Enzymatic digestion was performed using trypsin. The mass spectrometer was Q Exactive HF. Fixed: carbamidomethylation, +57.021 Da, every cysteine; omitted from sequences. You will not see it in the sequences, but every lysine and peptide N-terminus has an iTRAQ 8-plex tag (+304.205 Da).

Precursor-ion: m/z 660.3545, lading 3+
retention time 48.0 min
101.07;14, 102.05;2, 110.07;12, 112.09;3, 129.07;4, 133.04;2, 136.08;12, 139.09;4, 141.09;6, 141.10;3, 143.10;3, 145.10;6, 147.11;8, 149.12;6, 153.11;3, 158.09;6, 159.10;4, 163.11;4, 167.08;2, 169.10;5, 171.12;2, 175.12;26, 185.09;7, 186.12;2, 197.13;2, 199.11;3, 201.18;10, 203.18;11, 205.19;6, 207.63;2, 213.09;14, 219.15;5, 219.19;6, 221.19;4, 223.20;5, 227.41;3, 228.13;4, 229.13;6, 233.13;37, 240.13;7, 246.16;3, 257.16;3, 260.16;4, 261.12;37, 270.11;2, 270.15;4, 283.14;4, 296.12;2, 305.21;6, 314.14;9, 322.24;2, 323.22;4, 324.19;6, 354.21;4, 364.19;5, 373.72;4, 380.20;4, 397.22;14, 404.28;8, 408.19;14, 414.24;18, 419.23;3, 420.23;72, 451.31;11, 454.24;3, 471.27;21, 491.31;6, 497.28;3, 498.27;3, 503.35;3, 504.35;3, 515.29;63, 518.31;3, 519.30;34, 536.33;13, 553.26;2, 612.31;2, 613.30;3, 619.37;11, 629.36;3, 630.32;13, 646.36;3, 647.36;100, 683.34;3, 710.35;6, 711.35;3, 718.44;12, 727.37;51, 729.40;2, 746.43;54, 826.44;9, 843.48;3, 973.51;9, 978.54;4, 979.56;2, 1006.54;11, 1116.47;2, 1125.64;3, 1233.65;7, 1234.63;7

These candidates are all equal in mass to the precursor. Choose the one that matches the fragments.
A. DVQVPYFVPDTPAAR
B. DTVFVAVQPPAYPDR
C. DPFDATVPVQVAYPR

A, that is, DVQVPYFVPDTPAAR.

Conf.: high
Assigned peaks: 647.36: b(3); 420.23: b(1); 515.29: y(5); 746.43: b(4); 727.37: y(7); 261.12: internal PY; 233.13: internal PY-CO; 519.30: b(2); 175.12: y(1); 414.24: y(4); 397.22: y(4)-NH3; 101.07: imm. Q; 408.19: internal PYF; 213.09: internal PD; 630.32: y(6); 718.44: a(4); 136.08: imm. Y; 619.37: a(3); 1006.54: b(6); 826.44: y(8); 973.51: y(9); 314.14: internal PDT; 185.09: internal PD-CO; 1233.65: y(11); 240.13: internal PAA; 491.31: a(2); 158.09: y(1)-NH3; 710.35: y(7)-NH3; 229.13: y(2)-NH3; 169.10: internal PA; 364.19: y(7)++; 228.13: internal VQ; 270.15: internal TPA; 112.09: imm. R-NH3; 497.28: y(5)-H2O; 843.48: b(5); 613.30: y(6)-NH3; 498.27: y(5)-NH3; 629.36: b(3)-H2O; 246.16: y(2); 199.11: internal TP; 729.40: b(4)-NH3; 296.12: internal PDT-H2O; 197.13: internal VP; 612.31: y(6)-H2O; 553.26: internal PDTPAA; 207.63: y(4)++